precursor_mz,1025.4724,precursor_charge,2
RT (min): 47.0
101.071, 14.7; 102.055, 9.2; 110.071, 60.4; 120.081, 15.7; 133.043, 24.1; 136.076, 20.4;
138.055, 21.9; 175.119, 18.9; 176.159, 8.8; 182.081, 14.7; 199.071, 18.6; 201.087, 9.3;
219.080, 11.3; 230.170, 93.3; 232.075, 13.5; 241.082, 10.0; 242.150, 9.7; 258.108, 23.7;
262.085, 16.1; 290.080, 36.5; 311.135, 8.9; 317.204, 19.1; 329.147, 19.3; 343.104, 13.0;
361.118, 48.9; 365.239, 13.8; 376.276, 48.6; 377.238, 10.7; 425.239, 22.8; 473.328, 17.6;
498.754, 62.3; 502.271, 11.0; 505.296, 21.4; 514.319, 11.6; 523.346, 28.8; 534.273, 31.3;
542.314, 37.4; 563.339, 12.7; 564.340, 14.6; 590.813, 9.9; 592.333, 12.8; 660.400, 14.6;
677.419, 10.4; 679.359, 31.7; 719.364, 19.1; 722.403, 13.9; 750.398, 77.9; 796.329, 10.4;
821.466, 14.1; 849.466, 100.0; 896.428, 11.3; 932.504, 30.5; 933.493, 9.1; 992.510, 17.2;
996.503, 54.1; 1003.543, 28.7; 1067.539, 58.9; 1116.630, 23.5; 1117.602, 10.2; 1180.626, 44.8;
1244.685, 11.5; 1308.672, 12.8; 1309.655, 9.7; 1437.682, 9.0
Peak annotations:
* 182.081 = y1
* 377.238 = b1
* 505.296 = b2
* 592.333 = b3
* 679.359 = b4
* 750.398 = b5
* 849.466 = b6
* 996.503 = b7
* 1067.539 = b8
* 1180.626 = b9
* 1308.672 = b10
* 932.504 = b7-CH4SO
* 1003.543 = b8-CH4SO
* 1116.630 = b9-CH4SO
* 1244.685 = b10-CH4SO
* 564.340 = a3
* 722.403 = a5
* 821.466 = a6
* 311.135 = internal QEA-H2O
* 329.147 = internal QEA
* 343.104 = internal EAC(cam)-H2O
* 361.118 = internal EAC(cam)
* 101.071 = imm Q
* 102.055 = imm E
* 120.081 = imm F
* 133.043 = imm C(cam)
* 136.076 = imm Y
* 230.170 = tag ion
Call: (tmt)-FQSSAVM(ox)ALQEAC(cam)EAY (0.99)
Modifications: a TMT 6/10/11-plex tag on the N-terminus, oxidation on M7 and carbamidomethylation on C13
Chemical formula: C85[13C]4H137N20[15N]O30S2
Share of listed intensity explained: 54%
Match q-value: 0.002
Protein: Histone H3.1 (H3C1, P68431)
Position in protein: 85-100
Organism: Homo sapiens
Measured neutral mass: 2048.930 Da
Stretches of unproven order: E11-A15

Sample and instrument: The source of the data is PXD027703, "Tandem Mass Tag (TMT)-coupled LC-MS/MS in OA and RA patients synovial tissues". Sample: Homo sapiens. Quantitative proteomics comparing synovial tissue from rheumatoid arthritis and osteoarthritis patients undergoing joint replacement. Patient samples were pooled into three groups per disease, TMT-labelled, combined into one multiplex and fractionated by high pH reversed phase; each run is one fraction of the mixed sample. Sample conditions: run type: fraction series; material: synovial tissue; mixed groups: rheumatoid arthritis pools and osteoarthritis pools; extract: high pH reversed-phase peptide fraction. Proteins were digested with trypsin. Instrument used: Q Exactive. Fragmentation used: HCD.